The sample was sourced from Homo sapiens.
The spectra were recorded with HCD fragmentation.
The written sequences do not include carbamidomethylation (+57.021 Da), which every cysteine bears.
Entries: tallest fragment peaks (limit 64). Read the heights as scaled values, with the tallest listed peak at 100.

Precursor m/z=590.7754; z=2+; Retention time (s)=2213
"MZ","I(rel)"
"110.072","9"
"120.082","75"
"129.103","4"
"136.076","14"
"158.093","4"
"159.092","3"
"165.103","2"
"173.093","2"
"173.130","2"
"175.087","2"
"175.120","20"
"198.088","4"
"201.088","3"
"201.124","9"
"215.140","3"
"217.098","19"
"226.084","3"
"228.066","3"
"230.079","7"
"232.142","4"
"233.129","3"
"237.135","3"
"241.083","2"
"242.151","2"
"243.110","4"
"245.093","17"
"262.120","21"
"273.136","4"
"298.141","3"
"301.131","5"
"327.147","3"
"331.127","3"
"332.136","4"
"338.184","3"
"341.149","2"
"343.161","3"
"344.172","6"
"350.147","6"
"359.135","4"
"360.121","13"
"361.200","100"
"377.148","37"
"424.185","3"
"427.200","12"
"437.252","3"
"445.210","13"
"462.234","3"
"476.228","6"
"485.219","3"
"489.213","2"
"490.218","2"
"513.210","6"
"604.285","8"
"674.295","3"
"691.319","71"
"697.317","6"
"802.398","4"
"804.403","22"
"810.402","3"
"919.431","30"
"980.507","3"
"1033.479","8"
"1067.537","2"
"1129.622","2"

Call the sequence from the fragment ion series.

Neutral mass 1179.536 Da (precursor m/z 590.7754, 2+).

y series from the C-terminal end, starting value H2O + H+ (19.018):
y1 175.120: +156.102 = R
y2 361.200: +186.080 = W
y3 476.228: +115.028 = D
y4 604.285: +128.057 = Q
y5 691.319: +87.034 = S
y6 804.403: +113.084 = L/I
y7 919.431: +115.028 = D
y8 1033.479: +114.048 = N
The whole peptide (MH+) lies 147.06 above the last y ion, matching F

Take a proton (1.007) as the start and read the b series from the N-terminus:
b2 262.120: +261.113 = a gap that fits F + N (order open)
b3 377.148: +115.028 = D

Peptide match FNDISQDWR; calc. mass 1179.531 Da. The mass differences alone cannot distinguish L from I.

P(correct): 0.99
Marked peaks:
175.120	y1
361.200	y2
476.228	y3
604.285	y4
691.319	y5
804.403	y6
919.431	y7
1033.479	y8
262.120	b2
377.148	b3
158.093	y1-NH3
344.172	y2-NH3
674.295	y5-NH3
245.093	b2-NH3
359.135	b3-H2O
360.121	b3-NH3
173.130	int. IS-CO
201.124	int. IS
230.079	int. ND
331.127	int. SQD
343.161	int. NDI
120.082	F immonium
159.092	W immonium